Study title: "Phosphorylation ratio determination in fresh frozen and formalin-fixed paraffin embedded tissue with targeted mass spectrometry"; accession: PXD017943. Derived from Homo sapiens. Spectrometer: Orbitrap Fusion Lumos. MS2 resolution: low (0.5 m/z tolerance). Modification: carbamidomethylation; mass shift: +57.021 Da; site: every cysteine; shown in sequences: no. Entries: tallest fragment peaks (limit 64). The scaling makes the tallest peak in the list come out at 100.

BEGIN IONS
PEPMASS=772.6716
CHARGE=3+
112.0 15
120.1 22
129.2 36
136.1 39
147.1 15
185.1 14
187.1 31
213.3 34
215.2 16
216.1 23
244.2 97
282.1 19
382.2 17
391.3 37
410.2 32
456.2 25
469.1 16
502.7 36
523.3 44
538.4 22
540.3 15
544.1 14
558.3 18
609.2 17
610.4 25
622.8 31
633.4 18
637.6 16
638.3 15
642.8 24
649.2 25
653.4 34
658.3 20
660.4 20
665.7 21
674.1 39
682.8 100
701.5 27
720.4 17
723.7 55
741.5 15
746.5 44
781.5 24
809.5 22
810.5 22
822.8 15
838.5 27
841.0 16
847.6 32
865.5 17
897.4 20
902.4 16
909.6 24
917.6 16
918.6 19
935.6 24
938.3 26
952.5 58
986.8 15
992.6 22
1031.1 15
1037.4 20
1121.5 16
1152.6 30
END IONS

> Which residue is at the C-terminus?
Lysine, symbol K.

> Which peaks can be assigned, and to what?
147.1 y(1) +K | 244.2 y(2) +P | 391.3 y(3) +F | 538.4 y(4) +F | 653.4 y(5) +D | 781.5 y(6) +Q | 909.6 y(7) +Q | 1152.6 y(8) +Y(+79.97) | 682.8 y(10)^2+ +PD | 897.4 y(14)^2+ | 282.1 b(3) +GSH | 410.2 b(4) +Q | 523.3 b(5) +I | 610.4 b(6) +S | 838.5 b(8) +LD | 952.5 b(9) +N | 129.2 y(1)-18 | 382.2 a(4) | 810.5 a(8) | 120.1 imm. F

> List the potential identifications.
{"GSHQISLDNPDY(+79.97)QQDFFPK": 0.99}

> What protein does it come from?
Epidermal growth factor receptor (EGFR, P00533), residues 1161 to 1179.

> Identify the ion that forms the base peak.
The signal at m/z 682.8 is annotated y(10)^2+: the last 10 residues (PDYQQDFFPK), charge 2+.

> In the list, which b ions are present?
b3, b4, b5, b6, b8 and b9.

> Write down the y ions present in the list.
y1, y2, y3, y4, y5, y6, y7, y8, y10 and y14.